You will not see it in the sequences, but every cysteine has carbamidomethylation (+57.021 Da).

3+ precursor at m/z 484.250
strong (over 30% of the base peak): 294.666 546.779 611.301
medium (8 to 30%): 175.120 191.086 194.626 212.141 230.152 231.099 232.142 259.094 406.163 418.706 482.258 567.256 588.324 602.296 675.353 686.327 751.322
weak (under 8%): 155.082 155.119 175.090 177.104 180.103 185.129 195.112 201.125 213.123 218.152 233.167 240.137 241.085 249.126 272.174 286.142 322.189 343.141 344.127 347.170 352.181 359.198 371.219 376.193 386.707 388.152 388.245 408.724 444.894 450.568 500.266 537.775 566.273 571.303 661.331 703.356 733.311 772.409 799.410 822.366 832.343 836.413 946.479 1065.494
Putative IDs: {"TKEEFIDAEGRR": "confident"}
Modifications: none; Cleavages seen: 9 of 11; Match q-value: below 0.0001; Order taken from the database: A8-E9, G10-R11
Labelled peaks: [(611.301, "y10^2"), (294.666, "y5^2"), (546.779, "y9^2"), (175.120, "y1"), (482.258, "y8^2"), (602.296, "y10-18^2"), (686.327, "y6-17"), (259.094, "int(EE)"), (230.152, "b2"), (194.626, "y3^2"), (588.324, "y5"), (675.353, "y11^2"), (231.099, "int(EE-28)"), (406.163, "int(EEF)"), (212.141, "b2-18"), (388.245, "y3"), (408.724, "y7^2"), (799.410, "y7-17"), (571.303, "y5-17"), (703.356, "y6"), (180.103, "b3^2"), (359.198, "b3"), (500.266, "y4-17"), (537.775, "y9-18^2"), (352.181, "y6^2"), (213.123, "b2-17"), (241.085, "int(EE-18)"), (388.152, "int(EEF-18)"), (450.568, "y11^3"), (371.219, "y3-17"), (946.479, "y8-17"), (376.193, "int(FID)")]

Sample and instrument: In terms of species, the sample is from Bombyx mori. Experimental condition: material: whole animal; time: egg, freshly laid (white); stage: egg. Peptides were generated by digestion with trypsin. Tandem mass spectra were obtained on Orbitrap Exploris 480 by means of HCD fragmentation.